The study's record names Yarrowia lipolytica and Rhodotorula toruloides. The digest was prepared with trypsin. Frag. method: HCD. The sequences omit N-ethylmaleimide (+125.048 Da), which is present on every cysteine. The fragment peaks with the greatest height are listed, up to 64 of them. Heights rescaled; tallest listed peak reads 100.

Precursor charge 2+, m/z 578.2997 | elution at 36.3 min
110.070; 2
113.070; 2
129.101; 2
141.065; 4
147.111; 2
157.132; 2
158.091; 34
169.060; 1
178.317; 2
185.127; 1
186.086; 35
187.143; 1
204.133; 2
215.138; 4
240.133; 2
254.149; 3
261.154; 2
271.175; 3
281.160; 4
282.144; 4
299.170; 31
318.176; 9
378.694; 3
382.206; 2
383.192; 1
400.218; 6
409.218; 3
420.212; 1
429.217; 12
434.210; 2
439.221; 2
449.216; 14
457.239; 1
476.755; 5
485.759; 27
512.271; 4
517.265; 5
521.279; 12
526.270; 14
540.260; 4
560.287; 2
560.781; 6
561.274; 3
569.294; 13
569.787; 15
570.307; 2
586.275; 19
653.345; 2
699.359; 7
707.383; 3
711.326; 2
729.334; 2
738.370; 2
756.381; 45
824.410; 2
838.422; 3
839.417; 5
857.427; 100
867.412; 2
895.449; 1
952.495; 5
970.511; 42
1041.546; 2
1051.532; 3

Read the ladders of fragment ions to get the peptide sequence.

Taking the precursor at m/z 578.2997 with its charge of 2+, we get a neutral mass of 1154.585 Da.

y series, C-terminal residue first, counted from water plus a proton (19.018):
y1 147.111: +128.093 = K
y2 204.133: +57.022 = G
y3 261.154: +57.021 = G
y4 318.176: +57.022 = G
y5 449.216: +131.040 = M
y6 586.275: +137.059 = H
y7 699.359: +113.084 = L/I
y8 756.381: +57.022 = G
y9 857.427: +101.046 = T
y10 970.511: +113.084 = L/I
y11 1041.546: +71.035 = A
Remaining mass between the last y ion and MH+: 114.05 = N

The b-ion series, read from the N-terminus, with a start of 1.007 (one proton):
b2 186.086: +185.079 = perhaps A + N, or G + Q (order unknown)
b3 299.170: +113.084 = L/I
b4 400.218: +101.048 = T
b5 457.239: +57.021 = G
b7 707.383: +250.144 = perhaps H + L/I (order unknown)
b8 838.422: +131.039 = M
b9 895.449: +57.027 = G
MH+ less water exceeds the last b ion by 242.13, corresponding to perhaps E + L/I, or K + N (order unknown)

Result: NALTGLHMGGGK, 1154.587 Da (calculated). The masses do not tell L from I, so that choice is not read from the ladders.

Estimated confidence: almost certain
Fragment annotation: 147.111 [y1 +K], 204.133 [y2 +G], 261.154 [y3 +G], 318.176 [y4 +G], 449.216 [y5 +M], 586.275 [y6 +H], 699.359 [y7 +L], 756.381 [y8 +G], 378.694 [y8^2+], 857.427 [y9 +T], 429.217 [y9^2+], 970.511 [y10 +L], 485.759 [y10^2+], 1041.546 [y11 +A], 521.279 [y11^2+], 186.086 [b2 +NA], 299.170 [b3 +L], 400.218 [b4 +T], 457.239 [b5 +G], 707.383 [b7 +LH], 838.422 [b8 +M], 895.449 [b9 +G], 129.101 [y1-H2O], 839.417 [y9-H2O], 420.212 [y9-H2O^2+], 952.495 [y10-H2O], 476.755 [y10-H2O^2+], 512.271 [y11-H2O^2+], 169.060 [b2-NH3], 281.160 [b3-H2O], 282.144 [b3-NH3], 382.206 [b4-H2O], 383.192 [b4-NH3], 158.091 [a2], 271.175 [a3], 569.294 [parent-H2O^2+], 569.787 [parent-NH3^2+], 157.132 [AL-CO internal], 185.127 [AL internal], 187.143 [LT-CO internal], 215.138 [LT internal], 409.218 [TGLH internal], 110.070 [Imm-H]